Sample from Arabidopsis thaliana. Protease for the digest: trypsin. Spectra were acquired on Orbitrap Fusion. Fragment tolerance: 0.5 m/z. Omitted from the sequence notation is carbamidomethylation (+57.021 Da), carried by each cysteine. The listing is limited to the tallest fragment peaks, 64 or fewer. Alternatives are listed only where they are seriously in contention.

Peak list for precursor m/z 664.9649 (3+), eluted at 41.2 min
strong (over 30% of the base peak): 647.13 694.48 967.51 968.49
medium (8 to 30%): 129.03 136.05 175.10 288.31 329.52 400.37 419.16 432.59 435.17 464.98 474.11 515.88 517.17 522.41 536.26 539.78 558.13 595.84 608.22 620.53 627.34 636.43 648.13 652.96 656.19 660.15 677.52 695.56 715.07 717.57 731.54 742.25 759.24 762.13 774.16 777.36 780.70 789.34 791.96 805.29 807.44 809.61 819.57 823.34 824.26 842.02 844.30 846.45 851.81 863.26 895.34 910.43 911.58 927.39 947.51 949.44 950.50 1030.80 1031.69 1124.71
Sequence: GQM(ox)FDM(ox)QGVGSEGTTFLR
Match probability: 99%
Mods: oxidation on M3 and oxidation on M6
Calculated mass: 1991.8717 Da
Intensity explained: 27%
Bonds covered: 10 of 17
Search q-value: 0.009
Precursor neutral mass: 1991.873 Da
Interpreted peaks: y1 (175.10), y2 (288.31), y3 (435.17), y4 (536.26), y6 (694.48), y7 (823.34), y8 (910.43), y9 (967.51), b6 (742.25), b8 (927.39), b16-H2O^2 (844.30), y6 iso1 (695.56), y7 iso1 (824.26)